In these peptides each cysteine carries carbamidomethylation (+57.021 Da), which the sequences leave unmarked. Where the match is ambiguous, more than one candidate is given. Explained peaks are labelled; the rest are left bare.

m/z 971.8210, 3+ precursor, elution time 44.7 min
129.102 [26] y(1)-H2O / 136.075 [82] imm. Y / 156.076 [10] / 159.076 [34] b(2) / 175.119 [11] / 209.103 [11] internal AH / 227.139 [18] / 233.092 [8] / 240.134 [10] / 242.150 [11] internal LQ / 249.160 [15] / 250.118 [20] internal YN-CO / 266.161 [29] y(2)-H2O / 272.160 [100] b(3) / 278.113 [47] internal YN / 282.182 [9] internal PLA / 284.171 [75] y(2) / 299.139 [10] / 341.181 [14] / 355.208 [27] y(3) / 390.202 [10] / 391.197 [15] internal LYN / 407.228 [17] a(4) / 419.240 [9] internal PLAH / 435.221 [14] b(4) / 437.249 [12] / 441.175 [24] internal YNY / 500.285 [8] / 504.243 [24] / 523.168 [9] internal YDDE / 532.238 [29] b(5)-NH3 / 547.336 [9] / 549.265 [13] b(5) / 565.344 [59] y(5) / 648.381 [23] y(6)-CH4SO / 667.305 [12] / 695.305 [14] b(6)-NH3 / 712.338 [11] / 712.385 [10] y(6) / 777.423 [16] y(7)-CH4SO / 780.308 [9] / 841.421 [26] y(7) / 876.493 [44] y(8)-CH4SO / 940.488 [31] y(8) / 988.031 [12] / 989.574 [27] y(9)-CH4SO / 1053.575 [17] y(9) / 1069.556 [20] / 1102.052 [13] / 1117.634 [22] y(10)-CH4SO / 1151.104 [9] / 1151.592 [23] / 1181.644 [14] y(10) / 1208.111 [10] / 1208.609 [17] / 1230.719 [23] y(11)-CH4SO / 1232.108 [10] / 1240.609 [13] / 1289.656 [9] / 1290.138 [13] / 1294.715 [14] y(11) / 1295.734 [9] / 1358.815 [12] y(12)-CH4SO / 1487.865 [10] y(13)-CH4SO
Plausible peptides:
1. TGLYNYYDDEKEKLQIVEM(ox)PLAHK (firm, 99%)
Modified residues: oxidation on M19; Chemical formula: C131H201N31O42S; Calculated monoisotopic mass: 2912.4266 Da; Precursor mass error: +5.0 ppm; Explained intensity: 73%; Species: Homo sapiens

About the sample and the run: The sample was taken from Homo sapiens. Sample details: clinical group: histologically normal; time: fetal; material: heart; extract: basic reversed-phase peptide fractionation; method: basic reversed-phase fractionation, LTQ Orbitrap Elite; fraction: 06. Cleaved with trypsin. Acquired with HCD fragmentation.